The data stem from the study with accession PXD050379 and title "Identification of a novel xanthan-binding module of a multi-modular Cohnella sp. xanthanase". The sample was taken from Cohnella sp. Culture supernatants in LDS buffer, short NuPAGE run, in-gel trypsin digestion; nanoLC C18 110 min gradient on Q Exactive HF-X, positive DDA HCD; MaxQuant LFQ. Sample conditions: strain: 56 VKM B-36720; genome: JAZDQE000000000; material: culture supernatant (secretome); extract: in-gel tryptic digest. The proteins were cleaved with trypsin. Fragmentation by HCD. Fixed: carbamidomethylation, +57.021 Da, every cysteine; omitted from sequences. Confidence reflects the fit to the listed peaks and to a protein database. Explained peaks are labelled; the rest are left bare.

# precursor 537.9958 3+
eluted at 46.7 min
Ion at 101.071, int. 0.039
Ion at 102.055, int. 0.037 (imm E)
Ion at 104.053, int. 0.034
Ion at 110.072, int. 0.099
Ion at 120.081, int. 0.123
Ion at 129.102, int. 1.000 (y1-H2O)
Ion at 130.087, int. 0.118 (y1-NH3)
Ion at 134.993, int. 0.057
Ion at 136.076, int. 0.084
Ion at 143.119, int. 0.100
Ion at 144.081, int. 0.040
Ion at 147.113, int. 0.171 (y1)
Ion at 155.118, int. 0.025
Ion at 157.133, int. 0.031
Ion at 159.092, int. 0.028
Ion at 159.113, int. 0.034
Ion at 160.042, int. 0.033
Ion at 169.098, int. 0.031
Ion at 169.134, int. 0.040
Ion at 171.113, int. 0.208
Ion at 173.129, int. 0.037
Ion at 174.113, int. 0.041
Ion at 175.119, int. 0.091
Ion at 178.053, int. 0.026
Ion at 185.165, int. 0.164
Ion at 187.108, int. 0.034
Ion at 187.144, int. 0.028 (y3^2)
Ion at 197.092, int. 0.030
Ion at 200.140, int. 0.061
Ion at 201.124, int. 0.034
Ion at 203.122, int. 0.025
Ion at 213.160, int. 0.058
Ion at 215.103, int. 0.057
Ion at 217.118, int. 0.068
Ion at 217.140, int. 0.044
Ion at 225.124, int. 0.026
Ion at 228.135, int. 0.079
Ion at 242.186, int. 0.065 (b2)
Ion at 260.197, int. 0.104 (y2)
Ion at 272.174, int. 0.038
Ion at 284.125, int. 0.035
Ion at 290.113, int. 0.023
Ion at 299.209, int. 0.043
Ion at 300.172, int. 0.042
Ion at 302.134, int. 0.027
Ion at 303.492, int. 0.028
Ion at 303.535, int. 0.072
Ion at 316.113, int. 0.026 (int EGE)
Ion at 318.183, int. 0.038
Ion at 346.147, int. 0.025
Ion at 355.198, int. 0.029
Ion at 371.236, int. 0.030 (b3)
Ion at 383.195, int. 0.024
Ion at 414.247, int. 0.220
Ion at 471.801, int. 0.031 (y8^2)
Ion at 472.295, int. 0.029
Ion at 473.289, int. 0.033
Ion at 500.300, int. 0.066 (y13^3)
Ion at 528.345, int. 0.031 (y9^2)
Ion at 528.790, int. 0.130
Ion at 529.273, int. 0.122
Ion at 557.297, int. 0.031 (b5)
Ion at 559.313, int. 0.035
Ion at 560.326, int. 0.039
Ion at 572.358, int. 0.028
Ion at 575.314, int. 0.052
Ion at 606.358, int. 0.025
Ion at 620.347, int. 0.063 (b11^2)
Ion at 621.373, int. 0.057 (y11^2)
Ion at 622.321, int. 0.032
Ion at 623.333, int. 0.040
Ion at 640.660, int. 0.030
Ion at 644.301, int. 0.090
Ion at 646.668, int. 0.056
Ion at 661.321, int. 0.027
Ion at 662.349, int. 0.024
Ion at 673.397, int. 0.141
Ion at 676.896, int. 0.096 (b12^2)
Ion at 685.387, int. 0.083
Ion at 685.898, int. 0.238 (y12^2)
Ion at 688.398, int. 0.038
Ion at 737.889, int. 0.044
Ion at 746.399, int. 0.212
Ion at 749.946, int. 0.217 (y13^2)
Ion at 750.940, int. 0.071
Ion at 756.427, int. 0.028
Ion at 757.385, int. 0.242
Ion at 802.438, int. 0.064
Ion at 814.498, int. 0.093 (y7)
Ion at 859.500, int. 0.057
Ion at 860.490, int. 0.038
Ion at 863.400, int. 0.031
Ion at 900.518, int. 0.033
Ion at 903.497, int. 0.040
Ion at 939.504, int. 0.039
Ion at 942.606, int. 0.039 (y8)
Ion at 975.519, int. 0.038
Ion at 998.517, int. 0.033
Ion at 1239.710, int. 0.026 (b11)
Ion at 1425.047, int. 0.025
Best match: IKEGEIKDLNVILK - very strong
Intensity explained: 36%; Source protein: Translation initiation factor IF-2 (infB, A0ABT6THF9); Residues the ladder does not order: G4-E5, D8-V11